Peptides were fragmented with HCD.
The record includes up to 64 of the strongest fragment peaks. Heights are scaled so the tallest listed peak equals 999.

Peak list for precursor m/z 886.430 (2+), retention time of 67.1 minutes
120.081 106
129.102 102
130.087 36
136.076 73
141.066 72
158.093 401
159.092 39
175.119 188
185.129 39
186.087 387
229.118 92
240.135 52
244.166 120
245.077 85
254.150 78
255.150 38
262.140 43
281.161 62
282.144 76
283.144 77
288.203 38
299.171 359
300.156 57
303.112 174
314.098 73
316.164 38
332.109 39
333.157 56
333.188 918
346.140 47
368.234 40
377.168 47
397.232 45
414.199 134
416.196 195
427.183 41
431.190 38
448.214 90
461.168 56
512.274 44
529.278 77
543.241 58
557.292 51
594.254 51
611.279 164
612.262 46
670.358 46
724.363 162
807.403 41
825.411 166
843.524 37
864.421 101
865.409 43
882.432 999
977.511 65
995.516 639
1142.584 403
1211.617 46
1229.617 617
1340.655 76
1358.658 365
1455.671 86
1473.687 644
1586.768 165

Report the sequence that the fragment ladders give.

In neutral form, the 2+ precursor at m/z 886.430 has a mass of 1770.845 Da.

y ions in order from the C-terminus, measured from water plus a proton (19.018):
y1 175.119: +156.101 = R
y3 333.188: +158.069 = a gap, perhaps A + S, or G + T
y4 448.214: +115.026 = D
y5 611.279: +163.065 = Y
y6 724.363: +113.084 = L/I
y7 825.411: +101.048 = T
y8 882.432: +57.021 = G
y9 995.516: +113.084 = L/I
y10 1142.584: +147.068 = F
y11 1229.617: +87.033 = S
y12 1358.658: +129.041 = E
y13 1473.687: +115.029 = D
y14 1586.768: +113.081 = L/I
Mass difference, last y ion to MH+: 185.08 = a gap, perhaps A + N, or G + Q

b series, N-terminal residue first, counted from a proton (1.007):
b2 186.087: +185.080 = a gap, perhaps A + N, or G + Q
b3 299.171: +113.084 = L/I
b4 414.199: +115.028 = D
b5 543.241: +129.042 = E

These steps get as far as {185.080}LDESFLGTLYD{158.069}R, leaving the gaps open. Mass does not tell L from I, so L stands for either.

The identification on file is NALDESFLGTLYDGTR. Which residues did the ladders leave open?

185.080 Da is NA, whose residues add up to 185.080.
158.069 Da is GT, whose residues add up to 158.069.
The peptide's calculated mass is 1770.842 Da.

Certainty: near certain, 99%
Ion assignments: {"120.081": "imm F", "136.076": "imm Y", "158.093": "a2", "175.119": "y1", "185.129": "int AL", "186.087": "b2", "229.118": "int LD", "245.077": "int DE", "281.161": "b3-H2O", "282.144": "b3-NH3", "299.171": "b3", "300.156": "int ALD", "314.098": "int DES-H2O", "316.164": "y3-NH3", "332.109": "int DES", "333.188": "y3", "414.199": "b4", "431.190": "y4-NH3", "448.214": "y4", "543.241": "b5", "594.254": "y5-NH3", "611.279": "y5", "612.262": "b6-H2O", "724.363": "y6", "807.403": "y7-H2O", "825.411": "y7", "864.421": "y8-H2O", "865.409": "y8-NH3", "882.432": "y8", "977.511": "y9-H2O", "995.516": "y9", "1142.584": "y10", "1211.617": "y11-H2O", "1229.617": "y11", "1340.655": "y12-H2O", "1358.658": "y12", "1455.671": "y13-H2O", "1473.687": "y13", "1586.768": "y14"}